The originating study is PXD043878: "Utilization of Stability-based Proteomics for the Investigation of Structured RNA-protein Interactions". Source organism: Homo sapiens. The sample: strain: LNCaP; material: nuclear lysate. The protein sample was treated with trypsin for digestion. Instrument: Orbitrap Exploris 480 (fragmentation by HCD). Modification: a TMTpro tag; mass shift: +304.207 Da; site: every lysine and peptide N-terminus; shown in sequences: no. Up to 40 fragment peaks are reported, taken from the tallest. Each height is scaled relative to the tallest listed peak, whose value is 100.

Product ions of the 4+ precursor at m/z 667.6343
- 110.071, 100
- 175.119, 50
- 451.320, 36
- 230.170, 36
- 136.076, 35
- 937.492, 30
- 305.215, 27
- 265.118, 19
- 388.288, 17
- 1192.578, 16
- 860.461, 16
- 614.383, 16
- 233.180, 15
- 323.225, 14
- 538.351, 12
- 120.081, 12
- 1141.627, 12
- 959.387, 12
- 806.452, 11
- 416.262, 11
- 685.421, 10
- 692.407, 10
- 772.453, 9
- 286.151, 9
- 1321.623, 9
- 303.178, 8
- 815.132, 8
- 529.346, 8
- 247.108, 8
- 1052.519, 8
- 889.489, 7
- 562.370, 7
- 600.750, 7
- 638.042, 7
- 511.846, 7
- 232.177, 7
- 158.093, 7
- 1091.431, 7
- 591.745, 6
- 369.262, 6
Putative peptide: KIKEGM[+15.9949]DMNYIIQR (very high)
PTMs: oxidation on M6; Molecular formula: C99[13C]21H202N24[15N]6O32S2; Precursor mass error: +0.4 ppm; Bond coverage: 9 of 13; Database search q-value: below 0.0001
Peak assignments: 136.076 [Imm-Y] | 158.093 [y1-NH3] | 175.119 [y1] | 286.151 [y2-NH3] | 303.178 [y2] | 305.215 [whole tag] | 369.262 [b1++] | 416.262 [y3] | 529.346 [y4] | 692.407 [y5] | 806.452 [y6] | 937.492 [y7] | 1052.519 [y8] | 1192.578 [y10-CH4SO] | 1321.623 [y11-CH4SO]